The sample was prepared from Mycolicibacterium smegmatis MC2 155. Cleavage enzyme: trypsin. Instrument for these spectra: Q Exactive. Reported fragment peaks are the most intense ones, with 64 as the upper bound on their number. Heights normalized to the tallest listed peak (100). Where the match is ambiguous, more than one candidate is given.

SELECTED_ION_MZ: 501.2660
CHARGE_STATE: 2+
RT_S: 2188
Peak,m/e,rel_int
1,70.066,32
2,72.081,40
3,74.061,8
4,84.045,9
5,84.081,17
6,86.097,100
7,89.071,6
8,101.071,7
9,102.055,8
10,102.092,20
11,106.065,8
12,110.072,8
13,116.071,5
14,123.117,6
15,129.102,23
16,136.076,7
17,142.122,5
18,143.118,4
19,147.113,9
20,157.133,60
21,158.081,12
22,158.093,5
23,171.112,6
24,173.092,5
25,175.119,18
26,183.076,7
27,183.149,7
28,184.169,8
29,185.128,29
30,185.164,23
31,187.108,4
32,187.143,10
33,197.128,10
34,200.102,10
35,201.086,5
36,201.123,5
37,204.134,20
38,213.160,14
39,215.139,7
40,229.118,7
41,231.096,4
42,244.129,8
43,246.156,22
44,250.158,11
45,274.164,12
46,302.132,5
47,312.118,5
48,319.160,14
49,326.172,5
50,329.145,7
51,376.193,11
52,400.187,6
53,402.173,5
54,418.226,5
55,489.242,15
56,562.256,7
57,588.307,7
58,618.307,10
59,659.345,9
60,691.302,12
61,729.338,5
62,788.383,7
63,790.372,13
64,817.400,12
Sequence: ALAQEAVDGK, very strong
Chemical formula: C42H72N12O16
Precursor mass error: -1.5 ppm
Explained intensity: 47%
Bonds covered: 6 of 9
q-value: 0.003
Protein match: Decaprenyl diphosphate synthase (uppS, A0R0S4)
Protein positions: 204-213
Stretches of unproven order: A1-L2, A3-Q4, E5-A6
Assignments: y1 = 147.113; y2 = 204.134; y3 = 319.160; y4 = 418.226; y6 = 618.307; y8 = 817.400; b2 = 185.128; y1-H2O = 129.102; y2-NH3 = 187.108; y3-NH3 = 302.132; y7-NH3 = 729.338; a2 = 157.133; int AQE = 329.145; imm(V) = 72.081; imm(E-H2O) = 84.045; imm(K-NH3) = 84.081; imm(L/I) = 86.097; imm(Q) = 101.071; imm(E) = 102.055